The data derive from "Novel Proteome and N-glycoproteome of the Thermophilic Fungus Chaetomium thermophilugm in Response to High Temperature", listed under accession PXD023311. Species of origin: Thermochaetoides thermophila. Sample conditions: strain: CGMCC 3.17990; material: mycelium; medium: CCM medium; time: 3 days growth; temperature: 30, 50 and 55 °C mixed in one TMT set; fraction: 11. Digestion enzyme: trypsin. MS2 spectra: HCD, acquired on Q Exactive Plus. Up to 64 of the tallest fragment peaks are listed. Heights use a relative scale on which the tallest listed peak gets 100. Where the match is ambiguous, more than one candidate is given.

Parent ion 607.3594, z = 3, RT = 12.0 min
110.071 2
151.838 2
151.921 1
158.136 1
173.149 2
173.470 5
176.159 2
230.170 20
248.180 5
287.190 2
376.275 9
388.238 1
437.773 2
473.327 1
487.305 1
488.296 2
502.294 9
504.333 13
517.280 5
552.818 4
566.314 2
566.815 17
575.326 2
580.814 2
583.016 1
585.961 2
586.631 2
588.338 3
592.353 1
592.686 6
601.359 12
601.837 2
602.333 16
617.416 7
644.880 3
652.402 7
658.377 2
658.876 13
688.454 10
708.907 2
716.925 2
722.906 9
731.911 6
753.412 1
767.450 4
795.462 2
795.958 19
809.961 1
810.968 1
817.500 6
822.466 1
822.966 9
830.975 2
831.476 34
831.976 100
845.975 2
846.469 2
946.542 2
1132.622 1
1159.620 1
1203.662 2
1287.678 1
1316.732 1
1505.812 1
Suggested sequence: [+229.1629]-GTEK[+229.1629]EEAIQK[+229.1629]
Confidence: 0.99
Chemical formula: C71[13C]12H141N16[15N]3O25
Mass error: -5.3 ppm
Backbone bonds with an ion: 9 of 9
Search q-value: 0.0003
Measured neutral mass: 1819.056 Da
Order not shown by the fragments: none
Fragment assignments:
cleaved tag: 230.170
b1: 287.190
y1: 376.275
b2: 388.238
b4(2+): 437.773
y2-NH3: 487.305
b5(2+): 502.294
y2: 504.333
b3: 517.280
b6(2+): 566.815
p-H2O(3+): 601.359
b7(2+): 602.333
y3: 617.416
y7(2+): 652.402
b8(2+): 658.876
y4: 688.454
y8(2+): 716.925
b9(2+): 722.906
y9(2+): 767.450
y5: 817.500
y6: 946.542
b6: 1132.622
b7: 1203.662
b8: 1316.732